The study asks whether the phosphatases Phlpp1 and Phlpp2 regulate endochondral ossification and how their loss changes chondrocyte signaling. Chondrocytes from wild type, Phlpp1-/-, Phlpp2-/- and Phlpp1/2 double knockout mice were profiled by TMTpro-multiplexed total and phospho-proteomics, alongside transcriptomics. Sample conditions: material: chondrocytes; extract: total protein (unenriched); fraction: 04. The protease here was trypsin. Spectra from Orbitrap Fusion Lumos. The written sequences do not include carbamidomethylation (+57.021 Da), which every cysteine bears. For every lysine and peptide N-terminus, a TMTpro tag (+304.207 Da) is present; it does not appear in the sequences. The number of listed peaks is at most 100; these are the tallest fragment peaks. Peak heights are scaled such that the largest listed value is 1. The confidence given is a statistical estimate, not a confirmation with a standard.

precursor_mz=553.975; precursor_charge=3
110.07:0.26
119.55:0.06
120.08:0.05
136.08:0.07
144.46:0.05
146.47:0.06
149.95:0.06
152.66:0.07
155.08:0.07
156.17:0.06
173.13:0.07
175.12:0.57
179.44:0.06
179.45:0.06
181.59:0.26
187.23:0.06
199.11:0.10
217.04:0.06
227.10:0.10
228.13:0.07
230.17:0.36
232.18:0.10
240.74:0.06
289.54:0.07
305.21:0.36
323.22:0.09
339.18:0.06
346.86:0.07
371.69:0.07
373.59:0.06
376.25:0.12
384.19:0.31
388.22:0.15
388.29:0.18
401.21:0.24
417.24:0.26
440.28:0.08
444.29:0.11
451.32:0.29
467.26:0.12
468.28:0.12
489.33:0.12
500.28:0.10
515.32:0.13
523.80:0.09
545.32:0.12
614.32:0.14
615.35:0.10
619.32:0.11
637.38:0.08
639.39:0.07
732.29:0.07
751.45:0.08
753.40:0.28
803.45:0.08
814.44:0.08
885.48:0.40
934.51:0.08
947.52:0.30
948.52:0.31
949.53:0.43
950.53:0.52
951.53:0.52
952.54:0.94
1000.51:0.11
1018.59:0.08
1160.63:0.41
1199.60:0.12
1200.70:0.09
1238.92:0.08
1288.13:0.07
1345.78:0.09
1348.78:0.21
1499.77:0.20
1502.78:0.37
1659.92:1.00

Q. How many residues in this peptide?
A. 12 amino acid residues.

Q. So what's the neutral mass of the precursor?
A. Using (m/z − 1.00728) × 3, the mass is 1658.903 Da.

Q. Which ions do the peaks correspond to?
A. 175.12 = y1 | 305.21 = whole tag | 384.19 = y3-NH3 | 388.22 = b4++ | 401.21 = y3 | 467.26 = b6++ | 500.28 = y4 | 515.32 = b2-NH3 | 523.80 = b7++ | 614.32 = y5 | 814.44 = y7 | 885.48 = y8 | 1000.51 = y9 | 1160.63 = b8 | 1199.60 = y11

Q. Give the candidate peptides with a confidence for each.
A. RAQDASLNVPER
Certainty: 99%
Also possible: none

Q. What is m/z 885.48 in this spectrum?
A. Ion: y8. m/z: 885.48. Corresponds to the last 8 residues (ASLNVPER), charge 1+.

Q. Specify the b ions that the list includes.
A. b4, b6, b7 and b8.

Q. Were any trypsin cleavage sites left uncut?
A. Uncut after R1; total 1.